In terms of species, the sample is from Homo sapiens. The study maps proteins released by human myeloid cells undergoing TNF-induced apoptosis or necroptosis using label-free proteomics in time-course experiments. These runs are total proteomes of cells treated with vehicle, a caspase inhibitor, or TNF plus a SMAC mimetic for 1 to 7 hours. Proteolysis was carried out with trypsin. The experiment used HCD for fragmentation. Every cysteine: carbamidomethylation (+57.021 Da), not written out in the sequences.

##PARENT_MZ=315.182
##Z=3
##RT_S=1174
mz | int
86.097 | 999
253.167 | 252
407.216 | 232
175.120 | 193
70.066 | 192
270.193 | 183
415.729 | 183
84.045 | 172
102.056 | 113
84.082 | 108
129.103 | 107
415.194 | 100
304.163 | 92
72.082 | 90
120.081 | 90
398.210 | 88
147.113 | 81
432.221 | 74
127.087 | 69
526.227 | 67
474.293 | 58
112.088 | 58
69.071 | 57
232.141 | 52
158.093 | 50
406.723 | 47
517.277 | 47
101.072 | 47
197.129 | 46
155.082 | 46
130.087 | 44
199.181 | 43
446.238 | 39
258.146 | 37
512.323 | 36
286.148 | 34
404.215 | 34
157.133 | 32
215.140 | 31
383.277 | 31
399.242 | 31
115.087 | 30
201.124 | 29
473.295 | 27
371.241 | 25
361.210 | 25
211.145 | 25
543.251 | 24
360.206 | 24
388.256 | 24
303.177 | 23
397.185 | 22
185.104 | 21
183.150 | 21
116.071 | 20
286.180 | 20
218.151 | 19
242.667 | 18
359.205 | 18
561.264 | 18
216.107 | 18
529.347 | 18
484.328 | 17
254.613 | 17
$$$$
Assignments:
- 86.097: immonium L/I
- 253.167: b2-NH3+
- 407.216: y6-NH3++
- 175.120: y1+
- 270.193: b2+
- 415.729: y6++
- 84.045: immonium E-H2O
- 102.056: immonium E
- 415.194: y3-NH3+
- 304.163: y2+
- 432.221: y3+
- 127.087: b2-NH3++
- 112.088: immonium R-NH3
- 158.093: y1-NH3+
- 406.723: y6-H2O++
- 101.072: immonium Q
- 512.323: b4+
- 286.148: y2-H2O+
- 383.277: b3+
- 543.251: y4-H2O+
- 561.264: y4+
- 484.328: a4+
Suggested sequence: LRLEQER (0.50); IRIEQER (0.50)
Measured neutral mass: 942.524 Da